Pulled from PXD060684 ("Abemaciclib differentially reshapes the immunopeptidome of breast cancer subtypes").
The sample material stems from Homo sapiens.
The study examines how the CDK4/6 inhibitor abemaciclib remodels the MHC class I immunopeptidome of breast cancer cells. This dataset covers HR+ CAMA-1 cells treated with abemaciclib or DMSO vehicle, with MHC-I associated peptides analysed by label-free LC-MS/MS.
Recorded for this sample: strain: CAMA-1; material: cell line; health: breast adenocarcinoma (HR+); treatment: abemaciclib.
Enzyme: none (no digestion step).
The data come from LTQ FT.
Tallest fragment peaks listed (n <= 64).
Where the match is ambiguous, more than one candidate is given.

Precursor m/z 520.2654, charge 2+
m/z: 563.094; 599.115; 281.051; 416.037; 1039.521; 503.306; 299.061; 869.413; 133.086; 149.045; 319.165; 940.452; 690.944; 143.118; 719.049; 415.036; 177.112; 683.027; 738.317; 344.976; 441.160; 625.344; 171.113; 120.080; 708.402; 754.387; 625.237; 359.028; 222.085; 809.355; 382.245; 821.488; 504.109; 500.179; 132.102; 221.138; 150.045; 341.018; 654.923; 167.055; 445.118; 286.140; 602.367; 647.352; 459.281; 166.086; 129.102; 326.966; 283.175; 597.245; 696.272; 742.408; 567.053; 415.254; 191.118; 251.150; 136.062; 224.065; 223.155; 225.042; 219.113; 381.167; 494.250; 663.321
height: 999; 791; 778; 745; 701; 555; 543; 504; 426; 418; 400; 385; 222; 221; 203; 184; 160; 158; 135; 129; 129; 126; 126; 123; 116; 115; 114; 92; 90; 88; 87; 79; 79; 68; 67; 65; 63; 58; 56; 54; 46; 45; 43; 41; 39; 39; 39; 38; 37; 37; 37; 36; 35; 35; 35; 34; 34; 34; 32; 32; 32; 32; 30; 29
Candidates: {"VADEGWHIL": 0.90}
Modified residues: none; Formula: C48H70N12O14; Explained intensity: 21%; Bond coverage: 6 of 8; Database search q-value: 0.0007; From protein: Ectonucleotide pyrophosphatase/phosphodiesterase family member 5 (ENPP5, Q9UJA9); Taxon: Homo sapiens; Neutral mass: 1038.516 Da; Order not shown by the fragments: G5-W6, H7-I8
What each peak is: y1 = 132.102 | y3 = 382.245 | y5 = 625.344 | y6 = 754.387 | y7 = 869.413 | y8 = 940.452 | b2 = 171.113 | b3 = 286.140 | a2 = 143.118 | precursor = 1039.521